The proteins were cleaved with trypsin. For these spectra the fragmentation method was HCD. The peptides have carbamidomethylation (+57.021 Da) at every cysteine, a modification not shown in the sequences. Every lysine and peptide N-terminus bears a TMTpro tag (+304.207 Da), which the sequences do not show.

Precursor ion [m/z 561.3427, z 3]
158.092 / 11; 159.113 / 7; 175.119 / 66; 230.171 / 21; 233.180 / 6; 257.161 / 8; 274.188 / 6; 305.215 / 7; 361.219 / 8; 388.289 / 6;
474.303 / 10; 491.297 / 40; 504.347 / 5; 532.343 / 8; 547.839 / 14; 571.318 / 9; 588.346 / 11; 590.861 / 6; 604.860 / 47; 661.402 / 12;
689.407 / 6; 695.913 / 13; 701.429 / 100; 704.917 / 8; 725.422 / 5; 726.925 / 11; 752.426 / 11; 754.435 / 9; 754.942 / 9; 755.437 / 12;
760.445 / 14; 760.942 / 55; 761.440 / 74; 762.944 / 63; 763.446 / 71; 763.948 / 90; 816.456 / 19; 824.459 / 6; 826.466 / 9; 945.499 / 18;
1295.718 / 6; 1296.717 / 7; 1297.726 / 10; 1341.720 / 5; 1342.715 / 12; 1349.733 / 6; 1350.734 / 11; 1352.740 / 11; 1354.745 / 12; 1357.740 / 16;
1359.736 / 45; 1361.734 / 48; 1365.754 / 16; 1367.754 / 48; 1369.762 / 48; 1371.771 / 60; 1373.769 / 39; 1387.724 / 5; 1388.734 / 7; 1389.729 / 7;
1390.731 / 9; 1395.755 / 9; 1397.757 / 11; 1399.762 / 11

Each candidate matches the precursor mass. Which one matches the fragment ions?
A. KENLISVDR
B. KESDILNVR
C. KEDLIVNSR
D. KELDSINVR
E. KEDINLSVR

E, sequence KEDINLSVR. The number of matched b and y ions is 3 for A, 5 for B, 7 for C, 7 for D and 13 for E.

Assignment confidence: 0.99
Peak identities: 158.092: y1-NH3 | 175.119: y1 | 257.161: y2-NH3 | 274.188: y2 | 305.215: cleaved tag | 361.219: y3 | 474.303: y4 | 491.297: b3^2 | 547.839: b4^2 | 571.318: y5-NH3 | 588.346: y5 | 604.860: b5^2 | 661.402: b6^2 | 695.913: b7-H2O^2 | 701.429: y6 | 704.917: b7^2 | 816.456: y7 | 945.499: y8